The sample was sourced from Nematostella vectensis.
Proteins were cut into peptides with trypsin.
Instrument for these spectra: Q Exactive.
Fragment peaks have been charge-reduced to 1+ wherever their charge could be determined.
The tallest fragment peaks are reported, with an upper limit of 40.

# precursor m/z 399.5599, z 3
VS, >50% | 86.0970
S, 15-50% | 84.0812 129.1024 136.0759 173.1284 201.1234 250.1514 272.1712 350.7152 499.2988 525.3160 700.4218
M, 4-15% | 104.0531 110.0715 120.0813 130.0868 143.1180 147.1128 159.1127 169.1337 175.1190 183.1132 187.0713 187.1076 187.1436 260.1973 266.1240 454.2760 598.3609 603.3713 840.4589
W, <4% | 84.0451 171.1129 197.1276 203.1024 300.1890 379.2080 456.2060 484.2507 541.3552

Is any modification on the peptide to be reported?
Modifications to report: none.

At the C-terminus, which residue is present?
Lysine, symbol K.

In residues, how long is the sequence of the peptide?
Length: 12 residues.

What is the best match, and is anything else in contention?
VSGIDTVAGHIK - firm

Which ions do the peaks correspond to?
immonium K-NH3 at 84.0812, immonium L/I at 86.0970, immonium H at 110.0715, y1-H2O+ at 129.1024, y1-NH3+ at 130.0868, y1+ at 147.1128, a2+ at 159.1127, b2+ at 187.1076, y2+ at 260.1973, internal AGH at 266.1240, internal AGHI at 379.2080, y4+ at 454.2760, y5+ at 525.3160, y8+ at 840.4589

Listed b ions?
b2.